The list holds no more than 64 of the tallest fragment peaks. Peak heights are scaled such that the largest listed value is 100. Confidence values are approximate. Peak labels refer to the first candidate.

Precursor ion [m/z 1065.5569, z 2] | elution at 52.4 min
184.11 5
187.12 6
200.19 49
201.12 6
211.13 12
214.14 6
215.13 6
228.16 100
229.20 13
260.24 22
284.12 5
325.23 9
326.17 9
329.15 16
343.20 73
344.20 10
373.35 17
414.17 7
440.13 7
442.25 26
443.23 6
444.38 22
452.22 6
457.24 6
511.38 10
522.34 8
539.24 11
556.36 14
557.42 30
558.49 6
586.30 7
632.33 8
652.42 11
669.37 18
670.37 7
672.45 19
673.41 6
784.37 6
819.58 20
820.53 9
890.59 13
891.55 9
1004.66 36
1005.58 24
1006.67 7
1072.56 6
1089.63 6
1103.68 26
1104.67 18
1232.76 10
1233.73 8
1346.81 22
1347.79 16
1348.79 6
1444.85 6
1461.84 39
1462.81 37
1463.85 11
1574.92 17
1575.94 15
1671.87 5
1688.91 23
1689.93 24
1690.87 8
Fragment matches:
y2 260.24
y3 373.35
y4 444.38
y5 557.42
y6 672.45
y7 819.58
y8 890.59
y9 1004.66
y10 1103.68
y11 1232.76
y12 1346.81
y13 1461.84
y14 1574.92
y15 1688.91
b2 228.16
b3 343.20
b4 442.25
b5 556.36
b6 669.37
b7 784.37
y13-NH3 1444.85
y15-NH3 1671.87
b2-NH3 211.13
b3-H2O 325.23
b3-NH3 326.17
b5-NH3 539.24
b6-NH3 652.42
a2 200.19
a4 414.17
b4 M+1 443.23
y5 M+1 558.49
b6 M+1 670.37
y6 M+1 673.41
y7 M+1 820.53
y8 M+1 891.55
y9 M+1 1005.58
y10 M+1 1104.67
y11 M+1 1233.73
y12 M+1 1347.79
y13 M+1 1462.81
y14 M+1 1575.94
y15 M+1 1689.93
Peptide matches:
1. NLDVNLDNEVNAFDLAILK (almost certain)
Calculated mass: 2129.1004 Da | Backbone bonds with an ion: 16 of 18 | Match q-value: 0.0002 | Species: Ruminiclostridium cellulolyticum | Measured neutral mass: 2129.099 Da | Stretches of unproven order: N1-L2, L18-K19

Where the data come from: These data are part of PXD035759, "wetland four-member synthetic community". Conditions of this sample: organism: Ruminiclostridium cellulolyticum + Desulfovibrio vulgaris + Methanospirillum hungatei + Methanosaeta concilii; strain: H10 + Hildenborough + JF-1 + GP6; material: cells (quad-culture cell pellet); medium: modified VM medium with 10 g/L cellulose. Protein cleavage by trypsin. Instrument = LTQ Orbitrap Elite; fragmentation = HCD. Fragment tolerance: 0.5 m/z.